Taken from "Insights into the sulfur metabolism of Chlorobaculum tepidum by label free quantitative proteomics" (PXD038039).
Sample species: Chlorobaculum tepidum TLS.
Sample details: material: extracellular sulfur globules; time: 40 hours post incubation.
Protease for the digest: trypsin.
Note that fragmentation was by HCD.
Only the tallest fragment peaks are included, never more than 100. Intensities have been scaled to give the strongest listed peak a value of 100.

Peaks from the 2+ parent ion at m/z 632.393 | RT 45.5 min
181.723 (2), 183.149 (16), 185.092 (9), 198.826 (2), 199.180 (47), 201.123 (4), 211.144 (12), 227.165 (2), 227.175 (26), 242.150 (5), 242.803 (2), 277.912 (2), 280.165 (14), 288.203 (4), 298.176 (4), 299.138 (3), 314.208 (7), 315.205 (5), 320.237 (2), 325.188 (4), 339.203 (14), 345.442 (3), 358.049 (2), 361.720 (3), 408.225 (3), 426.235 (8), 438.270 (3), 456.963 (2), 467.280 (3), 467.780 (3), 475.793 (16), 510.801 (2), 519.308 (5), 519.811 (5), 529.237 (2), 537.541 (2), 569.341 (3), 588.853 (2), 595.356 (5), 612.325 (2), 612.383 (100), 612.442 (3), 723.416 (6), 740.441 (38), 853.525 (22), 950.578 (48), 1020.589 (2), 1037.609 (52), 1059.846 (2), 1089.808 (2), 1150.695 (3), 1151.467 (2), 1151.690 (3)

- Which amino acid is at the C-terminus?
  R, that is, arginine.

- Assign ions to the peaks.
  612.383  y5
1037.609  y9
950.578  y8
199.180  a2
740.441  y6
227.175  b2
853.525  y7
475.793  y8^2+
183.149  internal-PL-CO
339.203  internal-PLQ
280.165  internal-LSP-H2O
211.144  internal-PL
185.092  internal-SP
426.235  internal-SPLQ
314.208  b3
723.416  y6-NH3
519.811  y9^2+ 13C
242.150  internal-LQ
595.356  y5-NH3
519.308  y9^2+
201.123  internal-LS
298.176  internal-LSP
288.203  y2
325.188  internal-PNL
1151.690  y10 13C
1150.695  y10
467.780  y8-NH3^2+ 13C
467.280  y8-NH3^2+
438.270  internal-PNLL
1020.589  y9-NH3
510.801  y9-NH3^2+

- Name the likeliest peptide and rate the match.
  1. LLSPLQPNLLR (99%)

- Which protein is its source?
  3-deoxy-D-manno-octulosonic acid transferase (kdtA, Q8KET9), residues 11 to 21.